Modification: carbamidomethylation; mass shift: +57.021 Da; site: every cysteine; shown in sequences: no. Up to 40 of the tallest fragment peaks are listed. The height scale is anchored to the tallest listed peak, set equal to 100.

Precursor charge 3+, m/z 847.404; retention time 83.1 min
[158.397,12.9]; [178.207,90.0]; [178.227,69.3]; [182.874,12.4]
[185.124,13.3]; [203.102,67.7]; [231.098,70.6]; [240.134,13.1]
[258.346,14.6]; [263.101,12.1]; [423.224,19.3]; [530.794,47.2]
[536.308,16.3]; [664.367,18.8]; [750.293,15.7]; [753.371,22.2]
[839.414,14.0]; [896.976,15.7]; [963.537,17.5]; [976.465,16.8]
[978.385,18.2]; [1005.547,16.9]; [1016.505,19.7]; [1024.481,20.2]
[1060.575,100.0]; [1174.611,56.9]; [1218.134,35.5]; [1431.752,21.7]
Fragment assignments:
- y8, 1060.575
- b2, 231.098
- a2, 203.102
- y9, 1174.611
- y8²⁺, 530.794
- y12, 1431.752
- y3, 423.224
- y5, 664.367
- y7, 963.537
- y4, 536.308
- b6, 750.293
- y14²⁺, 839.414
- internal FD, 263.101
Sequences that fit:
- TEFDQEIDMGSLNPGK[GG]QLFEK | high
Modified residues: a diglycine remnant of ubiquitin on K16
Elemental formula: C110H170N28O39S
Intensity explained: 55%
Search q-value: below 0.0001
Protein's organism: Homo sapiens
Measured neutral mass: 2539.190 Da
Residues the ladder does not order: T1-E2, F3-E6, D8-M9, G10-L12, G15-K16, F19-K21

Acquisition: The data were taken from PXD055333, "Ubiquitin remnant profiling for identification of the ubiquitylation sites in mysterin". The sample analysed here came from Homo sapiens. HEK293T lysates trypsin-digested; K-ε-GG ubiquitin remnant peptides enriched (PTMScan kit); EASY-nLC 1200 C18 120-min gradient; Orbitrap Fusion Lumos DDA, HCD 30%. Sample details: strain: HEK293T; material: cells; genotype: mysterin ATPase mutant (K2426A/K2775A) overexpression; extract: K-ε-GG ubiquitin remnant peptide enrichment. Digestion: trypsin. Instrument: Orbitrap Fusion Lumos, HCD.